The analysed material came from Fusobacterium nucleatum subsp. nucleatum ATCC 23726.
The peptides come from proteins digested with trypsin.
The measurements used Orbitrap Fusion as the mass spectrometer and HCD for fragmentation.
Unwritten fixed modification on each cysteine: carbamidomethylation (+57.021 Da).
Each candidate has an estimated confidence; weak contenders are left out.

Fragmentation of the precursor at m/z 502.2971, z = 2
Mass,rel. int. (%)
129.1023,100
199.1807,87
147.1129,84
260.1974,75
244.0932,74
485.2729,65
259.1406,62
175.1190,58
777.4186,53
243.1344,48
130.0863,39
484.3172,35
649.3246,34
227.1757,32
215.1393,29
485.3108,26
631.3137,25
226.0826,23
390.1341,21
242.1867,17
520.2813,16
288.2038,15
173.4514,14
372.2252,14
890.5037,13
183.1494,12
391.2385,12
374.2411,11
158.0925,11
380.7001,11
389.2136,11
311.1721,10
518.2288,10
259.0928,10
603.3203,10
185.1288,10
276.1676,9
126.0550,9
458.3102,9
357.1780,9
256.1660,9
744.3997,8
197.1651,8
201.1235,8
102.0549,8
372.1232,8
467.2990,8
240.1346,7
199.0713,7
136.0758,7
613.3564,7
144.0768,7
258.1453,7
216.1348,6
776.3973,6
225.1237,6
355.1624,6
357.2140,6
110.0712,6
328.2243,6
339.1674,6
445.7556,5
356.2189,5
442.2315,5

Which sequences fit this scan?
LLKEEMIK (high)

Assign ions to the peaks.
102.0549	imm E
129.1023	y(1)-H2O
130.0863	y(1)-NH3
147.1129	y(1)
199.1807	a(2)
227.1757	b(2)
242.1867	y(2)-H2O
260.1974	y(2)
372.1232	int(EEM-H2O)
380.7001	y(6)-NH3++
389.2136	y(6)++
390.1341	int(EEM)
391.2385	y(3)
445.7556	y(7)++
484.3172	b(4)
518.2288	int(KEEM)
520.2813	y(4)
613.3564	b(5)
631.3137	y(5)-H2O
649.3246	y(5)
744.3997	b(6)
777.4186	y(6)
890.5037	y(7)

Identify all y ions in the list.
y1, y2, y3, y4, y5, y6 and y7.

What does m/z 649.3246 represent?
At m/z 649.3246 the ion is y(5), which denotes the last 5 residues (EEMIK), charge 1+.

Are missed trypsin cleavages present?
The chain stayed uncut after K3, which makes 1.